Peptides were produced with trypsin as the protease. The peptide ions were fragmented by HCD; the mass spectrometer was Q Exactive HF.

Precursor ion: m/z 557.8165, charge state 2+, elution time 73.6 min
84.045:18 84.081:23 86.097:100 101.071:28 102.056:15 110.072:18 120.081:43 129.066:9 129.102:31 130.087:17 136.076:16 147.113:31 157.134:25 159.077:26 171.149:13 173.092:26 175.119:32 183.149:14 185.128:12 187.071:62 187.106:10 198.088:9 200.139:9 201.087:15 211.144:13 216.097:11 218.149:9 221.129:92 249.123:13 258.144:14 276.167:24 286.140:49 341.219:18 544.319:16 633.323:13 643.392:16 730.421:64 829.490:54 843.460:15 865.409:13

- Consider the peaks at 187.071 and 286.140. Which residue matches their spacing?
  Difference 99.069, in line with valine (V) (residue mass 99.068).

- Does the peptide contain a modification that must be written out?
  No, there is none to report.

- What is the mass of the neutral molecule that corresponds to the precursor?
  1113.618 Da, which is the difference m/z − 1.00728 multiplied by 2.

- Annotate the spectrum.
    84.045 Q-NH3 immonium
  86.097 L/I immonium
  101.071 Q immonium
  159.077 a2
  175.119 y1
  187.071 b2
  187.106 internal-VS
  258.144 a3
  286.140 b3
  341.219 internal-VQI
  544.319 y4
  643.392 y5
  730.421 y6
  829.490 y7

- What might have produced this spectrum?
  DAVVSVQIQR [high]

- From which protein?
  Uncharacterized protein R144.12 (R144.12, Q629J5, Caenorhabditis elegans), residues 86 to 95.

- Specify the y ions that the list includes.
  y1, y4, y5, y6 and y7.